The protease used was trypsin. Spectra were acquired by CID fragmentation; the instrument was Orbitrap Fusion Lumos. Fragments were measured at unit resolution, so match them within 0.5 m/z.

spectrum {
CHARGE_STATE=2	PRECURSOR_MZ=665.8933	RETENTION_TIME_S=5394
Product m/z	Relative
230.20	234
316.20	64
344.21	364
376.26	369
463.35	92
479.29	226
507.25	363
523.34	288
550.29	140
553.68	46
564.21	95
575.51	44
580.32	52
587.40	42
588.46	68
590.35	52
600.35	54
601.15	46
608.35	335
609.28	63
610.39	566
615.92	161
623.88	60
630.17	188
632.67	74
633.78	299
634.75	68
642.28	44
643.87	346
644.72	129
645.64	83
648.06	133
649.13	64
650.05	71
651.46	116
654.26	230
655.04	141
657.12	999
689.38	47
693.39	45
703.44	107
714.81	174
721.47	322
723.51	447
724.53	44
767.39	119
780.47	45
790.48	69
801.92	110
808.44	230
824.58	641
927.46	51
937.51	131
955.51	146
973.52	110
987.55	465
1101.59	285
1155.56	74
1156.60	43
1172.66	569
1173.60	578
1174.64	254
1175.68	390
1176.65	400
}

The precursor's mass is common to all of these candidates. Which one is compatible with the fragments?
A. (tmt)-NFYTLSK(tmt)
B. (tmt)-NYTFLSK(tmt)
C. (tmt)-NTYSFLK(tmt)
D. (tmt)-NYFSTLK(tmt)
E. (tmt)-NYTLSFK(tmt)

Pick E, (tmt)-NYTLSFK(tmt). Matched b and y ions: 6 for A, 9 for B, 6 for C, 8 for D and 12 for E.

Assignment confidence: near certain
Annotated peaks:
376.26 → y1
523.34 → y2
610.39 → y3
723.51 → y4
824.58 → y5
987.55 → y6
344.21 → b1
507.25 → b2
608.35 → b3
721.47 → b4
808.44 → b5
955.51 → b6
590.35 → b3-H2O
703.44 → b4-H2O
790.48 → b5-H2O
937.51 → b6-H2O
316.20 → a1
479.29 → a2
580.32 → a3
693.39 → a4
780.47 → a5
927.46 → a6
657.12 → p-H2O++
609.28 → b3 M+1
724.53 → y4 M+1